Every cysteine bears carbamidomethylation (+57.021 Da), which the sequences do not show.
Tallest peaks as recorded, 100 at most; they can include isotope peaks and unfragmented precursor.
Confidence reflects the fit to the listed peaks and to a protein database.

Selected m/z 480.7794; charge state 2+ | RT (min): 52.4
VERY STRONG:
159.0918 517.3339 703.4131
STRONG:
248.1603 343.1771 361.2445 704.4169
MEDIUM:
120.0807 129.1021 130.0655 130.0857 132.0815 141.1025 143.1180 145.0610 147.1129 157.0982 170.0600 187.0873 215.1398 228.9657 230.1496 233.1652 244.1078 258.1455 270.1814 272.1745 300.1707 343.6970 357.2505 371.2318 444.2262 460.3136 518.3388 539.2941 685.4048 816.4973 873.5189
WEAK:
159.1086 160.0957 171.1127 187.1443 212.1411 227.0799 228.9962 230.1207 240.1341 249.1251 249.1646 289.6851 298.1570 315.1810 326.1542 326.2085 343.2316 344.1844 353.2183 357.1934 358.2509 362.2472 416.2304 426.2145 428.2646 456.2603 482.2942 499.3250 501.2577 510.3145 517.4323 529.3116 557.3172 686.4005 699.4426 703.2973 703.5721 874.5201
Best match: SGLWGVLTK (confidence 0.99)
Modified residues: none
Chemical formula: C45H73N11O12
Calculated monoisotopic mass: 959.5440 Da
Error: +0.2 ppm
Intensity explained: 83%
Cleavages seen: 8 of 8
Residues whose order the peaks leave open: none
Matched peaks: 147.1129 = y(1), 248.1603 = y(2), 361.2445 = y(3), 460.3136 = y(4), 517.3339 = y(5), 703.4131 = y(6), 816.4973 = y(7), 873.5189 = y(8), 145.0610 = b(2), 258.1455 = b(3), 444.2262 = b(4), 129.1021 = y(1)-H2O, 130.0857 = y(1)-NH3, 343.2316 = y(3)-H2O, 499.3250 = y(5)-H2O, 685.4048 = y(6)-H2O, 343.6970 = y(6)-NH3++, 240.1341 = b(3)-H2O, 426.2145 = b(4)-H2O, 230.1496 = a(3), 416.2304 = a(4), 143.1180 = internal-GL-CO, 157.0982 = internal-GV, 171.1127 = internal-GL, 187.1443 = internal-LT-CO, 215.1398 = internal-LT, 244.1078 = internal-WG, 270.1814 = internal-GVL, 272.1745 = internal-LW-CO, 300.1707 = internal-LW, 343.1771 = internal-WGV, 357.1934 = internal-GLW, 371.2318 = internal-GVLT, 456.2603 = internal-LWGV, 159.0918 = imm. W, 160.0957 = imm. W iso1, 249.1646 = y(2) iso1, 362.2472 = y(3) iso1, 518.3388 = y(5) iso1, 704.4169 = y(6) iso1, 874.5201 = y(8) iso1

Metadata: The sample: organism: Metallosphaera javensis; material: whole cells; treatment: none (host monoculture). The peptides come from proteins digested with trypsin. Recorded with HCD fragmentation (instrument: Orbitrap Exploris 480).